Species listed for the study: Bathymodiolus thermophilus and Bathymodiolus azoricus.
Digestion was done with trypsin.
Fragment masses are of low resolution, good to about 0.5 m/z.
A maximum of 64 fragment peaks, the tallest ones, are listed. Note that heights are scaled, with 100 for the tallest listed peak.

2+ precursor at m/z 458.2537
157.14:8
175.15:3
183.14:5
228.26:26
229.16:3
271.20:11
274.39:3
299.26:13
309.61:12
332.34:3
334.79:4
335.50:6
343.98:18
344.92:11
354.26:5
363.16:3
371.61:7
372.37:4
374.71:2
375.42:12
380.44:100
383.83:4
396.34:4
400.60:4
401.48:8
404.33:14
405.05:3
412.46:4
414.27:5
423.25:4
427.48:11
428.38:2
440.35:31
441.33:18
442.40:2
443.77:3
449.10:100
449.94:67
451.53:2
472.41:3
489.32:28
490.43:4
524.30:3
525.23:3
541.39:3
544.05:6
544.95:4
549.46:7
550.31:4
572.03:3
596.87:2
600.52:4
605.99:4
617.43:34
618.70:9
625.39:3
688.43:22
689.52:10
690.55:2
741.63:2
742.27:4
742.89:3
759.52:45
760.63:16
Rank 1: GVAAQNTVR [very strong, 99%]
Chemical formula: C37H66N14O13
Theoretical neutral mass: 914.4934 Da
Cleavages seen: 7 of 8
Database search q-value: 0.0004
Observed mass: 914.493 Da
Order not shown by the fragments: G1-V2
What each peak is:
449.10,precursor-H2O^2
380.44,y7^2
759.52,y7
617.43,y5
489.32,y4
228.26,b3
688.43,y6
760.63,y7 M+1
299.26,b4
375.42,y3
689.52,y6 M+1
490.43,y4 M+1
175.15,y1
625.39,b7-NH3
524.30,b6-NH3
274.39,y2
541.39,b6